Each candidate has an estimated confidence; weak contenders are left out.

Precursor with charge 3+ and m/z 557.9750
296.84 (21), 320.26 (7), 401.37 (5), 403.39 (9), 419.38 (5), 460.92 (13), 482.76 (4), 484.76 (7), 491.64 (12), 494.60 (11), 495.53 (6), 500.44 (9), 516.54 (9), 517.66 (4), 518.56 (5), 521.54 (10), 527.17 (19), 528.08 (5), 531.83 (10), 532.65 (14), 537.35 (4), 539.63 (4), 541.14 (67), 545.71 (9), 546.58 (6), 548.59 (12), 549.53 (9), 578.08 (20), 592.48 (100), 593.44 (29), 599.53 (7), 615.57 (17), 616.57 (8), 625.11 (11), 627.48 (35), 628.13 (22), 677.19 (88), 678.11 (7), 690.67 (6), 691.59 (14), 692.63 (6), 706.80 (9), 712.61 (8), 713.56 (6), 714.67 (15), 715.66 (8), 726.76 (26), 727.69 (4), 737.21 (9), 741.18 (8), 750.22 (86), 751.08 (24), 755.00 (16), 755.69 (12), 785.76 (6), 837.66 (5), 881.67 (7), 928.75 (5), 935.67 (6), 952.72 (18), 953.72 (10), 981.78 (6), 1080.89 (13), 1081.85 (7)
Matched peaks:
m/z 592.48: y5
m/z 541.14: b11^2
m/z 593.44: y5 13C
m/z 296.84: y5^2
m/z 691.59: y6
m/z 1080.89: b11
m/z 491.64: b10^2
m/z 545.71: y10^2
m/z 706.80: b14^2
m/z 737.21: y14^2
m/z 1081.85: b11 13C
m/z 981.78: b10
m/z 692.63: y6 13C
Top hit: AKPTNALGDLVPFSNK (probable)
Modifications: none
Elemental formula: C75H122N20O23
Calculated monoisotopic mass: 1670.8992 Da
Mass error: +2.4 ppm
Intensity explained: 31%
Bond coverage: 5 of 15
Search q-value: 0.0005
Organism: Selaginella moellendorffii
Measured neutral mass: 1670.903 Da
Residues the ladder does not order: A1-K2, P3-A6, L7-L10, P12-S14, N15-K16

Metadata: Species of origin: Selaginella moellendorffii. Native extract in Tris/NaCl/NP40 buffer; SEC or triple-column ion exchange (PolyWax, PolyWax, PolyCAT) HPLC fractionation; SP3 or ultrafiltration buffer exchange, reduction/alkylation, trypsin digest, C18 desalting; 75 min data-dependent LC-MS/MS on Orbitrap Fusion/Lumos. Conditions of this sample: run type: fraction series; material: green tissue; extract: native protein extract, size exclusion chromatography; fraction: SEC fraction 23. Protein digestion was performed with trypsin. Data acquired on Orbitrap Fusion Lumos. Fragment masses are of low resolution, good to about 0.5 m/z.